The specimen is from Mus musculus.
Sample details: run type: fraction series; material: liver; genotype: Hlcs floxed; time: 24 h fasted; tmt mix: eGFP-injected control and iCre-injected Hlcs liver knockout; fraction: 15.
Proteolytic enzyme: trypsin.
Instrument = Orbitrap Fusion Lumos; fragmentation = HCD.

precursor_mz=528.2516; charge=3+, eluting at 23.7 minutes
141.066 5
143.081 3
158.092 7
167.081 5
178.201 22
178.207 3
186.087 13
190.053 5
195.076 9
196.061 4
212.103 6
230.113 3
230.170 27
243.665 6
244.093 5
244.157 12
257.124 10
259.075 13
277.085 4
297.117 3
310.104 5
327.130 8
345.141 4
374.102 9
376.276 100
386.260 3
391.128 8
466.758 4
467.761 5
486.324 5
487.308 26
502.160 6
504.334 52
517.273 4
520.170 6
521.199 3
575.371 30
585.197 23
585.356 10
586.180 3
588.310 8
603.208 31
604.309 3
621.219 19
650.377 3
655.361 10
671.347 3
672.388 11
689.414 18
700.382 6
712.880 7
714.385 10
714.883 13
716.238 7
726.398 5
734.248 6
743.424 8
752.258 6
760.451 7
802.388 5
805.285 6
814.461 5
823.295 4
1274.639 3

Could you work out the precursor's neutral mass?
It is 1581.733 Da, since (m/z − 1.00728) × 3 gives that value.

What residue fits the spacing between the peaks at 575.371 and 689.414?
The separation is 114.043, consistent with asparagine (N) at residue mass 114.043.

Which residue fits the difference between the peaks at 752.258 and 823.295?
They sit 71.037 apart, and that matches alanine (A) (residue mass 71.037).

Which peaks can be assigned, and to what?
376.28 -> y1; 504.33 -> y2; 603.21 -> b5-H2O; 575.37 -> y3; 230.17 -> intact tag; 487.31 -> y2-NH3; 621.22 -> b5; 689.41 -> y4; 186.09 -> int. AN; 259.08 -> b2-H2O; 244.16 -> y2-NH3++; 672.39 -> y4-NH3; 257.12 -> int. AAN; 374.10 -> b3-H2O; 391.13 -> int. M(+15.99)DQ; 327.13 -> int. DQT-H2O; 743.42 -> y5-NH3; 760.45 -> y5; 158.09 -> int. AN-CO; 734.25 -> b6-H2O; 212.10 -> int. QT-H2O; 502.16 -> b4-H2O; 752.26 -> b6; 805.29 -> b7-H2O; 520.17 -> b4; 814.46 -> y6-NH3; 244.09 -> int. DQ; 486.32 -> y2-H2O; 345.14 -> int. DQT; 277.09 -> b2; 823.30 -> b7; 143.08 -> int. AA; 230.11 -> int. QT

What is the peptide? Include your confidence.
1. EM(+15.99)DQTMAANAQK(+229.16) | confident

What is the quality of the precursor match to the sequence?
The theoretical value, m/z 528.2516, yields a relative error of 0.0 ppm.